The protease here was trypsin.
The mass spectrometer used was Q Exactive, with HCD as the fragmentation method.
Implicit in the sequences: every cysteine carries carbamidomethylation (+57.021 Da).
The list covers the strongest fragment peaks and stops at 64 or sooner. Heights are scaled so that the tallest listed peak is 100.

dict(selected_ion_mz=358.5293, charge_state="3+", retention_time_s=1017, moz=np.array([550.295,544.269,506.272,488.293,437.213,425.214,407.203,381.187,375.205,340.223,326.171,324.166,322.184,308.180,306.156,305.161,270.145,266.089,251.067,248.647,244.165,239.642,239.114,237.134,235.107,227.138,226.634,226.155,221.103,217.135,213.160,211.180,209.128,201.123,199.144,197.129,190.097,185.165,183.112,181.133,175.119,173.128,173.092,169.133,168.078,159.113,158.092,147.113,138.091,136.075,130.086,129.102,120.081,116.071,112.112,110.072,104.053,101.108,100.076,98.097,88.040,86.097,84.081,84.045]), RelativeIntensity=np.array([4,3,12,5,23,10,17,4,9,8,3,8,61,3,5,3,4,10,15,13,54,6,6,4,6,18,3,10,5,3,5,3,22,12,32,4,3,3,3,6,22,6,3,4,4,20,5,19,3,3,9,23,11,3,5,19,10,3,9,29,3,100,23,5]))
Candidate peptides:
* SVHTVIDFR (0.99)
Modifications: none
Calculated monoisotopic mass: 1072.5665 Da
Error: -0.4 ppm
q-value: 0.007
Precursor neutral mass: 1072.566 Da
Order taken from the database: S1-H3
Fragment assignments:
mz,ion
86.097,immonium L/I
88.040,immonium D
110.072,immonium H
120.081,immonium F
158.092,y1-NH3+
159.113,a2+
173.128,int. TV-CO
175.119,y1+
183.112,int. TV-H2O
185.165,int. VI-CO
201.123,int. TV
213.160,int. VI
221.103,int. HT-H2O
237.134,int. VH
239.114,int. HT
305.161,y2-NH3+
306.156,b3-H2O+
322.184,y2+
324.166,b3+
407.203,b4-H2O+
425.214,b4+
437.213,y3+
506.272,b5-H2O+
550.295,y4+